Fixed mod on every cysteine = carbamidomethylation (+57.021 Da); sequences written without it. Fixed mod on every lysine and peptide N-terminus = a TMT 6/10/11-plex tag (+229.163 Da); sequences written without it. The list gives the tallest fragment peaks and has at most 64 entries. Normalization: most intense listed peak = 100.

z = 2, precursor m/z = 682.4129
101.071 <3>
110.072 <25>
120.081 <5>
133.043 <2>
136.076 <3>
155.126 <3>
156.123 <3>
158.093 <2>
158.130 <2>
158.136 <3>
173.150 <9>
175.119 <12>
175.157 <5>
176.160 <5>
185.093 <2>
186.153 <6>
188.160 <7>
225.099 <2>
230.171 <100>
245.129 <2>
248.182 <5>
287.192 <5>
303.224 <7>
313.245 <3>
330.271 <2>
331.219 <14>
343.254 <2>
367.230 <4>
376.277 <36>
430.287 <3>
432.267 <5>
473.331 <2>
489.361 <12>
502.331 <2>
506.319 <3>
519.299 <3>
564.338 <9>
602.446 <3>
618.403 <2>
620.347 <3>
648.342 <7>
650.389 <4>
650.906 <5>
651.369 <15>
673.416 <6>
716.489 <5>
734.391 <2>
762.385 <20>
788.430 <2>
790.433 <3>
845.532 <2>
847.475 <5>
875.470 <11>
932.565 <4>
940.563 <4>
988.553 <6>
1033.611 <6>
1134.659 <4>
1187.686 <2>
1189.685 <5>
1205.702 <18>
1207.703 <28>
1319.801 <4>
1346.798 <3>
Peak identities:
y1 +K: 376.28
y2 +L: 489.36
y3 +I: 602.45
y4 +N: 716.49
y5 +E: 845.53
y6 +S: 932.57
y7 +T: 1033.61
b1 +T: 331.22
b2 +T: 432.27
b3 +S: 519.30
b4 +E: 648.34
b5 +N: 762.39
b6 +I: 875.47
b7 +L: 988.55
a1: 303.22
a4: 620.35
a5: 734.39
a6: 847.48
precursor-H2O^2: 673.42
cleaved tag: 230.17
Sequence: TTSENILK [very high]
Modified residues: only the fixed ones
Theoretical neutral mass: 1362.8124 Da
Share of listed intensity explained: 52%
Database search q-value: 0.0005
From protein: Zinc finger protein 518A (ZNF518A, Q6AHZ1)
Position in protein: 1439-1446
Observed mass: 1362.811 Da
Residues the ladder does not order: none

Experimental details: organism=Homo sapiens. Sample details: strain: iPSC line with NKX2-1 GFP and SFTPC tdTomato reporters; material: iPSC-derived alveolar epithelial type 2 cells; genotype: doxycycline-inducible KRAS G12D in AAVS1; extract: whole proteome; tmt mix: doxycycline vs vehicle. Protease for the digest: trypsin. These spectra were measured on Q Exactive HF-X. These are deconvoluted peaks, so an ion of higher charge, the precursor included, can appear at its 1+ m/z.